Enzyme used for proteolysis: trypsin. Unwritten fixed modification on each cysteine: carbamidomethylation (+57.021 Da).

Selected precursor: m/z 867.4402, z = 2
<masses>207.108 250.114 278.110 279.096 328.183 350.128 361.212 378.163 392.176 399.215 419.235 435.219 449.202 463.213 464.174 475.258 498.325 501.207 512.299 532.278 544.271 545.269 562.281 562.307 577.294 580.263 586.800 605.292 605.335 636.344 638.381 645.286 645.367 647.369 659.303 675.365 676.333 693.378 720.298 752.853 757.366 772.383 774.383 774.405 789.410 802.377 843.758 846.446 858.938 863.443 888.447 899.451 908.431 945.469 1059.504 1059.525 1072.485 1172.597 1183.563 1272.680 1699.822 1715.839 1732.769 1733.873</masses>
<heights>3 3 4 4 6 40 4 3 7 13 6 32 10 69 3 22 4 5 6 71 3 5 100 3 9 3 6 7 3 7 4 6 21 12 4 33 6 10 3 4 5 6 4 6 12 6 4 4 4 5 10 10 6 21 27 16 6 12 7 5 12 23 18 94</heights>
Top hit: AYDIVLNGNEIGGGSVR
ID confidence: 99%
Formula: C74H120N22O26 | Calculated mass: 1732.8744 Da | Matched intensity: 71% | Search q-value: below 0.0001 | Observed mass: 1732.866 Da
Peak assignments: 207.108 a2, 279.096 internal YD, 328.183 internal DIV, 350.128 b3, 361.212 y3, 392.176 internal YDI, 435.219 a4, 463.213 b4, 475.258 y5, 532.278 y6, 544.271 b5-H2O, 562.281 b5, 586.800 y12++, 636.344 y13++, 645.367 y7, 647.369 a6, 675.365 b6, 757.366 y8-NH3, 772.383 b7-NH3, 774.405 y8, 789.410 b7, 846.446 b8, 858.938 precursor-NH3++, 888.447 y9, 945.469 y10, 1059.525 y11, 1072.485 b10-NH3, 1172.597 y12, 1733.873 precursor